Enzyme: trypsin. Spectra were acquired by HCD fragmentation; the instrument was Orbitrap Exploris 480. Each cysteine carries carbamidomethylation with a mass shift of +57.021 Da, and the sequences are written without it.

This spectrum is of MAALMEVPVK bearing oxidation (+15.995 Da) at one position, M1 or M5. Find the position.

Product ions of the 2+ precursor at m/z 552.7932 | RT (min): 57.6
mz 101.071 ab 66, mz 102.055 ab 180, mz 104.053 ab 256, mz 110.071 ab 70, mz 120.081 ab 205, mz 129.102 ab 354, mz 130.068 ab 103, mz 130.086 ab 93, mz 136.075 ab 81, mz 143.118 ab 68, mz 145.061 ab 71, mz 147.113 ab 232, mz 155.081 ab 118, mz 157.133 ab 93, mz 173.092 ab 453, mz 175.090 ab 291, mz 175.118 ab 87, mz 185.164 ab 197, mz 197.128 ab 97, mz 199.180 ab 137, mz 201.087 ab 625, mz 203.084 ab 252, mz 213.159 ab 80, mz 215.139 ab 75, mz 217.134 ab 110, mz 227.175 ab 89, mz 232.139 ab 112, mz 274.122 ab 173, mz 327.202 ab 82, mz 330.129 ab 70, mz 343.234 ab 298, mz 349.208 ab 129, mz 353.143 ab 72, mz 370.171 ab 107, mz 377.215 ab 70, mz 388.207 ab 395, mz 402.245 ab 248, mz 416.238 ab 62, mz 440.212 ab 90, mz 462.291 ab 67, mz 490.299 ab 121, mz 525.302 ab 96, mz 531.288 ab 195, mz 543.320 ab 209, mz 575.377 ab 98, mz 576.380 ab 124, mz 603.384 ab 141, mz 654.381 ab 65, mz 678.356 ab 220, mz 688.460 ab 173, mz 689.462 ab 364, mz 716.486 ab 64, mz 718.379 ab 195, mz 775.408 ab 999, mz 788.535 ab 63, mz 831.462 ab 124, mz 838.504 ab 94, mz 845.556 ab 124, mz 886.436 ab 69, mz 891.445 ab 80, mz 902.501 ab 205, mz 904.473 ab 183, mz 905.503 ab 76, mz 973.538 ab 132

What is seen for b2 at 203.084, y6 at 718.379 and y8 at 902.501 fits M5 and does not fit M1. The site is M5, that is, MAALM[Oxidation]EVPVK.

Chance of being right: 99%
Peak annotations: y1-H2O (129.102), y3 (343.234), a2 (175.090), immonium M (104.053), b2 (203.084), y1 (147.113), y8 (902.501), y6 (718.379), immonium E (102.055), b3 (274.122), y9 (973.538), y7 (831.462), y8-CH4SO (838.504), y1-NH3 (130.086), y6-CH4SO (654.381), y7²⁺ (416.238)
Another precursor seems to contribute: AEEPFEGIGR/2 at m/z 552.77, with y1 (175.118), b2 (201.087), y2 (232.139), b3 (330.129), y4 (402.245), y5 (531.288), y6 (678.356), y7 (775.408)